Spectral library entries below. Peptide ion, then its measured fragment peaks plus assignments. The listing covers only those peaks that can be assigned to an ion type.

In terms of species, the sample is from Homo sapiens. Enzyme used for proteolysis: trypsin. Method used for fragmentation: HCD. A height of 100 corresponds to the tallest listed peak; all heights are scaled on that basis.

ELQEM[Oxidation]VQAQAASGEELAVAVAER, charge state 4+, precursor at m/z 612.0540
(143.118 : 16) = int(AV-CO)
(171.112 : 15) = int(AV)
(175.119 : 7) = y1
(200.103 : 10) = int(QA)
(201.087 : 9) = int(AE)
(215.139 : 16) = a2
(225.124 : 7) = b2-H2O
(228.134 : 7) = int(VQ)
(241.082 : 6) = int(EE-H2O)
(242.150 : 6) = int(LQ)
(256.094 : 4) = int(SGE-H2O)
(258.109 : 8) = int(QE)
(259.092 : 9) = int(EE)
(271.141 : 4) = int(AQA)
(274.103 : 15) = int(SGE)
(316.114 : 6) = int(GEE)
(353.182 : 18) = b3-H2O
(358.173 : 10) = y3-NH3
(375.199 : 31) = y3
(403.145 : 11) = int(SGEE)
(474.266 : 50) = y4
(482.222 : 15) = b4-H2O
(500.233 : 7) = b4
(504.211 : 7) = int(QEM[Oxidation]V)
(545.304 : 100) = y5
(629.260 : 15) = b5-H2O
(644.372 : 64) = y6
(647.271 : 16) = b5
(715.409 : 56) = y7
(728.326 : 10) = b6-H2O
(746.334 : 12) = b6
(828.489 : 8) = y8
(874.394 : 9) = b7
(945.426 : 9) = b8
(957.527 : 9) = y9
(1073.484 : 9) = b9
Confidence in the match: 99%

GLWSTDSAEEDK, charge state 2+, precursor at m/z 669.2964
(102.055 : 3) = immonium E
(129.102 : 5) = y1-H2O
(130.086 : 3) = y1-NH3
(143.118 : 22) = a2
(147.113 : 4) = y1
(159.092 : 100) = immonium W
(171.113 : 8) = b2
(217.082 : 2) = int(TD)
(244.129 : 2) = y2-H2O
(245.076 : 1) = int(ED)
(246.124 : 3) = int(WS-CO)
(262.139 : 9) = y2
(274.119 : 4) = int(WS)
(339.182 : 2) = b3-H2O
(357.192 : 5) = b3
(373.172 : 5) = y3-H2O
(391.184 : 6) = y3
(438.682 : 5) = y8-H2O^2
(444.224 : 2) = b4
(502.216 : 2) = y4-H2O
(520.225 : 6) = y4
(575.731 : 4) = y10-NH3^2
(584.242 : 2) = y10^2
(591.261 : 7) = y5
(678.294 : 14) = y6
(793.320 : 14) = y7
(876.358 : 2) = y8-H2O
(894.367 : 25) = y8
(963.392 : 4) = y9-H2O
(981.400 : 47) = y9
(1149.461 : 2) = y10-H2O
(1150.467 : 2) = y10-H2O isotope
(1167.480 : 9) = y10
Confidence in the match: 99%

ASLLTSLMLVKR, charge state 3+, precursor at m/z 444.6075
(104.053 : 6) = immonium M
(131.081 : 66) = a2
(141.065 : 7) = b2-H2O
(159.076 : 45) = b2
(161.092 : 15) = int(TS-CO)
(171.076 : 7) = int(TS-H2O)
(173.128 : 74) = int(SL-CO)
(175.118 : 41) = y1
(183.112 : 6) = int(SL-H2O)
(187.144 : 27) = int(LT-CO)
(189.086 : 21) = int(TS)
(197.128 : 14) = int(LT-H2O)
(199.180 : 50) = int(LL-CO)
(201.123 : 34) = int(SL)
(215.138 : 20) = int(LT)
(217.137 : 6) = int(LM-CO)
(227.174 : 21) = int(LL)
(245.131 : 3) = int(LM)
(254.149 : 51) = b3-H2O
(272.160 : 11) = b3
(284.160 : 41) = int(LTS-H2O)
(286.186 : 3) = y2-NH3
(302.171 : 17) = int(LTS)
(303.213 : 16) = y2
(314.204 : 6) = int(SLL)
(323.707 : 15) = y5^2
(332.163 : 3) = int(SLM)
(380.247 : 23) = y6^2
(402.281 : 32) = y3
(414.758 : 8) = y7-H2O^2
(423.763 : 34) = y7^2
(465.282 : 9) = y8-H2O^2
(474.287 : 80) = y8^2
(515.365 : 70) = y4
(521.827 : 15) = y9-H2O^2
(530.830 : 43) = y9^2
(578.364 : 3) = y10-H2O^2
(587.371 : 6) = y10^2
(646.405 : 100) = y5
(759.488 : 45) = y6
(846.519 : 78) = y7
(929.554 : 3) = y8-H2O
(947.567 : 75) = y8
(1060.655 : 12) = y9
Confidence in the match: 99%

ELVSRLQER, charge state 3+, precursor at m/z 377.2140
(112.087 : 2) = immonium R-NH3
(158.092 : 2) = y1-NH3
(175.118 : 14) = y1
(215.138 : 6) = a2
(225.122 : 4) = b2-H2O
(226.130 : 1) = int(SR-H2O)
(244.139 : 2) = int(SR)
(304.160 : 3) = y2
(342.691 : 2) = y5-NH3^2
(343.206 : 2) = int(VSR)
(351.205 : 8) = y5^2
(385.716 : 3) = y6-H2O^2
(386.209 : 6) = y6-NH3^2
(394.721 : 100) = y6^2
(432.219 : 5) = y3
(435.250 : 5) = y7-H2O^2
(444.255 : 57) = y7^2
(485.282 : 3) = int(SRLQ)
(500.796 : 2) = y8^2
(545.302 : 10) = y4
(567.323 : 2) = b5-H2O
(684.379 : 1) = y5-NH3
(771.406 : 3) = y6-NH3
Confidence in the match: 99%